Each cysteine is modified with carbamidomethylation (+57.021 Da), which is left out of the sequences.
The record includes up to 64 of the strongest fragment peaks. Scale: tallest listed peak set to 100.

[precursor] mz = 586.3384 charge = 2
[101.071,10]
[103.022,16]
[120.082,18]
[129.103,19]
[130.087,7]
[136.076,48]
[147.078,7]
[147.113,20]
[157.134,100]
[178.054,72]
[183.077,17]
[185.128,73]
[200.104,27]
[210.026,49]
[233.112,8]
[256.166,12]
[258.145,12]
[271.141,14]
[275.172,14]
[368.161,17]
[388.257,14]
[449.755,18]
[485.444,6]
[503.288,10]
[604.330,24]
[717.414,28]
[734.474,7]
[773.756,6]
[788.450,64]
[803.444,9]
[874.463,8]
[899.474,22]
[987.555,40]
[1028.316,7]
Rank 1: AIAQALTDLQK
Match confidence: almost certain
Calculated monoisotopic mass: 1170.6608 Da
Precursor mass error: +1.2 ppm
Share of listed intensity explained: 64%
Bond coverage: 9 of 10
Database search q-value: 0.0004
Neutral mass: 1170.662 Da
Residues the ladder does not order: A1-I2
Annotation: 147.113 (y1), 275.172 (y2), 388.257 (y3), 503.288 (y4), 604.330 (y5), 717.414 (y6), 788.450 (y7), 987.555 (y9), 185.128 (b2), 256.166 (b3), 129.103 (y1-H2O), 130.087 (y1-NH3), 258.145 (y2-NH3), 899.474 (y8-NH3), 449.755 (y8-H2O 2+), 157.134 (a2), 200.104 (int. AQ), 271.141 (int. AQA), 101.071 (Imm-Q)

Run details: Digestion enzyme: trypsin. MS instrument: Q Exactive | fragmentation: HCD.